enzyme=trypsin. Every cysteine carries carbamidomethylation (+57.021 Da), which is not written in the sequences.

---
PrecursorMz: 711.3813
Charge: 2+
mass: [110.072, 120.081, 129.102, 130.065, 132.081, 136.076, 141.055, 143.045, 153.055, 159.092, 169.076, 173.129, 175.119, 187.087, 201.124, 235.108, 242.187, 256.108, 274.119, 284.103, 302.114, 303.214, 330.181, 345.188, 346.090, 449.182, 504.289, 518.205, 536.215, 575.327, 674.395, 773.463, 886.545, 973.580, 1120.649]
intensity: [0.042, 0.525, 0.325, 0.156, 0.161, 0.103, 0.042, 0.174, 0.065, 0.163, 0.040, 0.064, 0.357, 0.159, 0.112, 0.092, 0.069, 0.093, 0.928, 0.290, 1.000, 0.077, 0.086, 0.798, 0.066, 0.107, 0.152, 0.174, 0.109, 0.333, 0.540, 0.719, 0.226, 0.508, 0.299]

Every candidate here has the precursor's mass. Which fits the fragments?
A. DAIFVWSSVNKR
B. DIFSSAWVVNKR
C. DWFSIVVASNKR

Answer: C (DWFSIVVASNKR). b and y ions matched in the spectrum: 2 for A, 2 for B and 12 for C.

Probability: 0.99
Matched peaks: 120.081 -> immonium F; 159.092 -> immonium W; 173.129 -> int SI-CO; 175.119 -> y1; 201.124 -> int SI; 235.108 -> int FS; 274.119 -> a2; 284.103 -> b2-H2O; 302.114 -> b2; 303.214 -> y2; 449.182 -> b3; 504.289 -> y4; 518.205 -> b4-H2O; 536.215 -> b4; 575.327 -> y5; 674.395 -> y6; 773.463 -> y7; 886.545 -> y8; 973.580 -> y9; 1120.649 -> y10